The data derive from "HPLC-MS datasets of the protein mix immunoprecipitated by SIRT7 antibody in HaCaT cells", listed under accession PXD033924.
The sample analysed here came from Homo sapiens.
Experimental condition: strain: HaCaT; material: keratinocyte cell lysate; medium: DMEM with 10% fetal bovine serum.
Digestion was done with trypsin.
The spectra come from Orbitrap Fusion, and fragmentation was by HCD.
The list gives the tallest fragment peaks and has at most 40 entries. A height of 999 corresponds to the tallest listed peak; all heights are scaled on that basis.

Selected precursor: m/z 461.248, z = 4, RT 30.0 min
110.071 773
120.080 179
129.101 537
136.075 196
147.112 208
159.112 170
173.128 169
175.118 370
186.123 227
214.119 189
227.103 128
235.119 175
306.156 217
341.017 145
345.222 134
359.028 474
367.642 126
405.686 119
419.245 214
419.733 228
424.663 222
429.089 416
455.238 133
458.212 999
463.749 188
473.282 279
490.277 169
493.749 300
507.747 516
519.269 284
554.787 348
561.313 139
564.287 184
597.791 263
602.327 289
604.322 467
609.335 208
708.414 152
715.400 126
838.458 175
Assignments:
110.071 → immonium H
175.118 → y1
345.222 → y3
458.212 → b9++
473.282 → y5
507.747 → b10++
564.287 → b11++
602.327 → y6
Candidate peptides:
  GGRHPSAHDVILEGAGLR (very likely)
PTMs: none
Chemical formula: C78H128N28O24
Explained intensity: 33%
Bonds covered: 7 of 17
Observed mass: 1840.963 Da
Stretches of unproven order: G1-D9, G14-A15, G16-L17